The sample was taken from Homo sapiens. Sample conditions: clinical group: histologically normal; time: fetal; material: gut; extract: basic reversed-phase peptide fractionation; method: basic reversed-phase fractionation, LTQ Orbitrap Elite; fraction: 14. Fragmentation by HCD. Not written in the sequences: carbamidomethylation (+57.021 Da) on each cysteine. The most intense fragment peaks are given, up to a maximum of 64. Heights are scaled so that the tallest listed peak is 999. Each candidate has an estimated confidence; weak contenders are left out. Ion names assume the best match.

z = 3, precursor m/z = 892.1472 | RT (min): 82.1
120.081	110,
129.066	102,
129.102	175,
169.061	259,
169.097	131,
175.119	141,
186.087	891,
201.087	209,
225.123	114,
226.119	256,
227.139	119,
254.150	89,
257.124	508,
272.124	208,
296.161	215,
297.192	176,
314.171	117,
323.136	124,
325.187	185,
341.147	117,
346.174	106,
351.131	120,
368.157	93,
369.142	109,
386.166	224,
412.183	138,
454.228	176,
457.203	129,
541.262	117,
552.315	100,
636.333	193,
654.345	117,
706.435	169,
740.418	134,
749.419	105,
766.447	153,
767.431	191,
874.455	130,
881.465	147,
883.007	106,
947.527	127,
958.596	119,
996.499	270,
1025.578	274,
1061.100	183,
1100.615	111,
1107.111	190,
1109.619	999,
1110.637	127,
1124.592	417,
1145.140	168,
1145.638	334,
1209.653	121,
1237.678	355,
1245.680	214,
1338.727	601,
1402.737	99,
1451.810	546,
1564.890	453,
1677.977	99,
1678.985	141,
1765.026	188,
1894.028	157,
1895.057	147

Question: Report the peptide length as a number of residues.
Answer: Number of residues: 25.

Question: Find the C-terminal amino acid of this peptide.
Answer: It is arginine (R).

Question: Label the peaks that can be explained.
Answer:
y1	175.12
y4	552.32
y6	766.45
y7	881.47
y8	996.50
y9	1124.59
y10	1237.68
y11	1338.73
y12	1451.81
y13	1564.89
y14	1677.98
y15²⁺	883.01
y16²⁺	947.53
y18²⁺	1025.58
y19²⁺	1061.10
y20²⁺	1109.62
y21²⁺	1145.14
y22²⁺	1209.65
b2	186.09
b3	257.12
b4	386.17
b5	457.20
y6-NH3	749.42
y20-H2O²⁺	1100.62
b2-NH3	169.06
b4-H2O	368.16
b4-NH3	369.14
AG internal	129.07
AP internal	169.10
AE internal	201.09
PAG internal	226.12
AEA internal	272.12
PAGV internal	325.19
PAGVE internal	454.23
PAGVES internal	541.26
y21²⁺ iso1	1145.64
y14 iso1	1678.99

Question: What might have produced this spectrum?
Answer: GQAEAPAGVESILLTIKDDTIYLTR [0.99]

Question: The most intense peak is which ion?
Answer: m/z 1109.619 corresponds to y20²⁺, i.e. the last 20 residues (PAGVESILLTIKDDTIYLTR), charge 2+.

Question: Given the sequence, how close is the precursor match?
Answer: The deviation from the calculated m/z of 892.1481 is -1.0 ppm.

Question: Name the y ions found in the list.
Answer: y1, y4, y6, y7, y8, y9, y10, y11, y12, y13, y14, y15, y16, y18, y19, y20, y21 and y22.

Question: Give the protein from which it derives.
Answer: Mucin-2 (MUC2, Q02817), residues 83 to 107.